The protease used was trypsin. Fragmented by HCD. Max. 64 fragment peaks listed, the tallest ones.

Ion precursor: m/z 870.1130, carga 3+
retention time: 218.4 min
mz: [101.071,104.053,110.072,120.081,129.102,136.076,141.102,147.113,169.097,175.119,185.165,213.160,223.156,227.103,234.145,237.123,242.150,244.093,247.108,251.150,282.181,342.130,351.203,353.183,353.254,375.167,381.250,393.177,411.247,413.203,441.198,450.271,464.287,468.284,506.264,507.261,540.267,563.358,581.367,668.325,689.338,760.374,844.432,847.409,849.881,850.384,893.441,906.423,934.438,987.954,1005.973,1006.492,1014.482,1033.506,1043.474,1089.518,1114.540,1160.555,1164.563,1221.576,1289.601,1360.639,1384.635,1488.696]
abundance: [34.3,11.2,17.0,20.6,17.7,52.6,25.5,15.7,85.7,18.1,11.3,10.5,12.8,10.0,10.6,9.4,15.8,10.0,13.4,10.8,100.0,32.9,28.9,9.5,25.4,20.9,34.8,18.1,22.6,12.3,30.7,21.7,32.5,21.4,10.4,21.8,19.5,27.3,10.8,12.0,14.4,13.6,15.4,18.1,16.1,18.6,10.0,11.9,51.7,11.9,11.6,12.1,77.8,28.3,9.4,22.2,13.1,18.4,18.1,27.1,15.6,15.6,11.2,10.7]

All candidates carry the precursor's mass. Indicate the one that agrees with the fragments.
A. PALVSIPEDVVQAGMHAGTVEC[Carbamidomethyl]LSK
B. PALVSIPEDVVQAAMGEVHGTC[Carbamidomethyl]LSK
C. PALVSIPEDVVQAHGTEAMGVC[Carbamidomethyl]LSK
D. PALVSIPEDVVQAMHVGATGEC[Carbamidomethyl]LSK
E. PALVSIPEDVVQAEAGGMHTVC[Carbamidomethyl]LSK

Option E: PALVSIPEDVVQAEAGGMHTVC[Carbamidomethyl]LSK. Matched fragment ions of the b and y series: 14 for A, 13 for B, 13 for C, 13 for D and 16 for E.

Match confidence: 99%
Assigned peaks:
ion	m/z
y1 +K	147.113
y2 +S	234.145
y4 +C[Carbamidomethyl]L	507.261
y7 +HTV	844.432
y10 +GGM	1089.518
y11 +A	1160.555
y12 +E	1289.601
y13 +A	1360.639
y14 +Q	1488.696
y19^2	1014.482
y21^2 +SI	1114.540
b2 +PA	169.097
b3 +L	282.181
b4 +V	381.250
b5 +S	468.284
b6 +I	581.367
y1-H2O	129.102
y19-NH3^2	1005.973
b5-H2O	450.271
b6-H2O	563.358
a2	141.102
a4	353.254
internal-LV-CO	185.165
internal-LV	213.160
internal-PE	227.103
internal-PED	342.130
internal-PEDV	441.198
internal-PEDVV	540.267
internal-PEDVVQ	668.325
Imm-Q	101.071
Imm-M	104.053
Imm-H	110.072
Another precursor seems to contribute: YTQLQYIGEGAYGMVSSAYDHVR (3+, m/z 870.07): y1 175.119, b3 393.177, y3 411.247, b4 506.264, y5 689.338, y6 760.374, y7 847.409, y8 934.438, y9 1033.506, y11 1221.576, y12 1384.635